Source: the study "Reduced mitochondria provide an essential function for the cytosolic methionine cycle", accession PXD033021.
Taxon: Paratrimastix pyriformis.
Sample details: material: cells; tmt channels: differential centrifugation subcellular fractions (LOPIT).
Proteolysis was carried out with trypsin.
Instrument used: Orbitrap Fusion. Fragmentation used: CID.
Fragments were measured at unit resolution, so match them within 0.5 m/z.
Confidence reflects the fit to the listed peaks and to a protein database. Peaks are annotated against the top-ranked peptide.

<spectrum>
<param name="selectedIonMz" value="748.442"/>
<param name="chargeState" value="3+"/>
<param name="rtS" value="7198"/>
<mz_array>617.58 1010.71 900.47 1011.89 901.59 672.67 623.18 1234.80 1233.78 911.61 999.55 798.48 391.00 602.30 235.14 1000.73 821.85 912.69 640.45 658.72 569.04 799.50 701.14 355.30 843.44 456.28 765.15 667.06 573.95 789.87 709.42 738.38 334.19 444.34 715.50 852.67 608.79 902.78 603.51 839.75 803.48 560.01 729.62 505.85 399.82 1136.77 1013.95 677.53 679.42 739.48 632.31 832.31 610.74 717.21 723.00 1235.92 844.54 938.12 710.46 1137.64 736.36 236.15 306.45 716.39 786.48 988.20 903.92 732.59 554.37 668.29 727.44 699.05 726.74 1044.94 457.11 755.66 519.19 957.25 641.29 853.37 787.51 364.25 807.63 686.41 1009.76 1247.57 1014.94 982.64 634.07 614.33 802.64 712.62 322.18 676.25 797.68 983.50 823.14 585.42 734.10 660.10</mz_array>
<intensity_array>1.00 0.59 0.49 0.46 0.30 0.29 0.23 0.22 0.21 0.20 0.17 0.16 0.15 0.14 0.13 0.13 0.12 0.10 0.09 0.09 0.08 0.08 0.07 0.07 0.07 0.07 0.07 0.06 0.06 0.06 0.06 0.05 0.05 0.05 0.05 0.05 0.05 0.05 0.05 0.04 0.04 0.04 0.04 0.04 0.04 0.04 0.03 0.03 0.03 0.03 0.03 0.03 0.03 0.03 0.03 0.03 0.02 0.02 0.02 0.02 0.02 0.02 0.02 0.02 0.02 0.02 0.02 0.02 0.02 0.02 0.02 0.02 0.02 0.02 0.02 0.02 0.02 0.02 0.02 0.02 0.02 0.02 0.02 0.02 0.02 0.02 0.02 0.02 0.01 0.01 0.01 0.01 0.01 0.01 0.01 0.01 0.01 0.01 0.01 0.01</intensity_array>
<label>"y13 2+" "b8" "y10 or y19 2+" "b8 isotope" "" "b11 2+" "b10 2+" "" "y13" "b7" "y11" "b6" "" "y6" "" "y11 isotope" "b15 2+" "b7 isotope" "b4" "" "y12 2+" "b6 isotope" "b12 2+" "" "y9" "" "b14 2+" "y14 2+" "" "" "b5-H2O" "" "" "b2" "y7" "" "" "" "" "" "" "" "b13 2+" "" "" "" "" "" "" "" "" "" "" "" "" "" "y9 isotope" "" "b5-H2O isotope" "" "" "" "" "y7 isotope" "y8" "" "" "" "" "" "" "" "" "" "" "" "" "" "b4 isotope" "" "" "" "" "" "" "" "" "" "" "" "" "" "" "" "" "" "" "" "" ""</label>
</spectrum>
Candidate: (tmt)-TLPVSALVPHVGGALPTATGR
Confidence in the match: 0.99
Lower-ranked matches: nothing close
Explained intensity: 66%
Bond coverage: 12 of 20
From protein: Pyruvate:ferredoxin oxidoreductase (PAPYR_12211, A0ABQ8U3W5)
Residues: 1369-1389
Neutral mass: 2242.304 Da
Peptide ends: one end was not made by the enzyme
Residues the ladder does not order: T1-L2, P3-V4, S5-A6, P16-R21